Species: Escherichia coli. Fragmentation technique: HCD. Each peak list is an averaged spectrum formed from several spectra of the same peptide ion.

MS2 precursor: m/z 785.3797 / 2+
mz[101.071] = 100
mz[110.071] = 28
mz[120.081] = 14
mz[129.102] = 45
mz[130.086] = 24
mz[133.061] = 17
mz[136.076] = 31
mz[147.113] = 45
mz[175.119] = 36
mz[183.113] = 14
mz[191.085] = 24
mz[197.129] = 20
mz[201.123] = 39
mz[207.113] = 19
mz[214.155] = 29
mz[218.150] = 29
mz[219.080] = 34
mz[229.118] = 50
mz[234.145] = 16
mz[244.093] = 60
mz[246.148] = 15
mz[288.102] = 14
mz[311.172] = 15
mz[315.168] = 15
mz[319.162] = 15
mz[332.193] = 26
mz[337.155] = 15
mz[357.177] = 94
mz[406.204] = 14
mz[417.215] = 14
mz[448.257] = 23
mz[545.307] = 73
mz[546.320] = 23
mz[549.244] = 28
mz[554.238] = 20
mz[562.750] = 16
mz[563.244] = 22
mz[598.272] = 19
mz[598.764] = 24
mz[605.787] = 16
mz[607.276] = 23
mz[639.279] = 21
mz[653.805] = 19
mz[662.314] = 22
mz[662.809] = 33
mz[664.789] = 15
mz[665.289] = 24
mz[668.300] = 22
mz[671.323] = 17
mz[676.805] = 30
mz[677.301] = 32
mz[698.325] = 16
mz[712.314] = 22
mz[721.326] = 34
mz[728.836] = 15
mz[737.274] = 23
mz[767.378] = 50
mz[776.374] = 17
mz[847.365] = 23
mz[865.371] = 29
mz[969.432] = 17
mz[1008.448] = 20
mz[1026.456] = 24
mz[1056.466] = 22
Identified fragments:
147.11  y1 +K
218.15  y2 +A
332.19  y3 +N
546.32  y5 +TL
671.32  y12²⁺
728.84  y13²⁺ +D
229.12  b2 +ID
357.18  b3 +Q
129.10  y1-H2O
130.09  y1-NH3
315.17  y3-NH3
662.31  y12-H2O²⁺
662.81  y12-NH3²⁺
201.12  a2
776.37  parent-H2O²⁺
101.07  Q immonium
Proposed peptides:
#1 IDQLSSDVQTLNAK with a potassium ion in place of a proton (+37.956 Da); the site is not settled, probability 0.99